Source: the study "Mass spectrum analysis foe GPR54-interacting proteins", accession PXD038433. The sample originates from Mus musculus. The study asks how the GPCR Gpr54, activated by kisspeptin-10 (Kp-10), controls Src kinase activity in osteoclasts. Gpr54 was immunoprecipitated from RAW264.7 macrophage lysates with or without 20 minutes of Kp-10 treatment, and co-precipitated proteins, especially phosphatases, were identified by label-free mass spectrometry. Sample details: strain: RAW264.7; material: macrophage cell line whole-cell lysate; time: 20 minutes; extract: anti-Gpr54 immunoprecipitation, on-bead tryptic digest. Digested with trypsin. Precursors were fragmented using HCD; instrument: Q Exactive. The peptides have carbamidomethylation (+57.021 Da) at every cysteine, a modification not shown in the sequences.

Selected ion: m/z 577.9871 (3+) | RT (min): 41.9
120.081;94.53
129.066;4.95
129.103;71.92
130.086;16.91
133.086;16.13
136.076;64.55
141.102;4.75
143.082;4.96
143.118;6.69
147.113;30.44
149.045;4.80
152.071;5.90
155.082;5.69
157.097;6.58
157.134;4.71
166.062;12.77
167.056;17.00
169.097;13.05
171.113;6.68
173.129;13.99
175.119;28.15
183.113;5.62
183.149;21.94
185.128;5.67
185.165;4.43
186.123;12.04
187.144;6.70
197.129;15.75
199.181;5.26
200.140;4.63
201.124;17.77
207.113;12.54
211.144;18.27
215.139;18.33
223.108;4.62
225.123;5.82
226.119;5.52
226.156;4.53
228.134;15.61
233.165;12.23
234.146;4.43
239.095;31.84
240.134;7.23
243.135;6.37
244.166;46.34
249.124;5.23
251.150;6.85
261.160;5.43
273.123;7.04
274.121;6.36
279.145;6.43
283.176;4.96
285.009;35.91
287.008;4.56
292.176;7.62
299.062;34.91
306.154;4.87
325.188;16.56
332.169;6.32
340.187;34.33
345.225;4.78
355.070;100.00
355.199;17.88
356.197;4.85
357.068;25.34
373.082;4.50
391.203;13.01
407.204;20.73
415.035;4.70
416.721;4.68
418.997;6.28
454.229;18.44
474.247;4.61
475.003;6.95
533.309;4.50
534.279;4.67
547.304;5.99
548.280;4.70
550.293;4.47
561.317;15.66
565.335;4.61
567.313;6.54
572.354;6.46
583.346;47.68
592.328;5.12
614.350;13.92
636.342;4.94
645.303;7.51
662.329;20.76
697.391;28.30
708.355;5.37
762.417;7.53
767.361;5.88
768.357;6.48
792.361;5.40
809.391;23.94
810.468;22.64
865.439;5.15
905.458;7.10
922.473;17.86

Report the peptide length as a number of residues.
The peptide has 16 residues.

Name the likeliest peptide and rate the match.
GKFSAGNFLINPLEPK
Estimated confidence: high

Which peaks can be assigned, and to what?
120.081 immonium F, 129.103 y1-H2O, 583.346 y5, 244.166 y2, 340.187 y6-H2O 2+, 147.113 y1, 697.391 y6, 809.391 b8, 810.468 y7, 662.329 b7, 454.229 internal-NPLE, 355.199 y3-H2O, 922.473 b9, 130.086 y1-NH3, 325.188 internal-INP, 169.097 b2-NH3, 186.123 b2, 292.176 y5 2+, 645.303 b7-NH3, 905.458 b9-NH3, 792.361 b8-NH3, 283.176 y5-H2O 2+, 548.280 b6, 565.335 y5-H2O, 226.156 y2-H2O

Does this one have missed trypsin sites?
The sequence shows 1: after K2.

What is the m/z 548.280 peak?
m/z 548.280: b6, the first 6 residues (GKFSAG), charge 1+.

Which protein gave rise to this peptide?
SRSF protein kinase 1 (Srpk1, O70551), residues 464 to 479.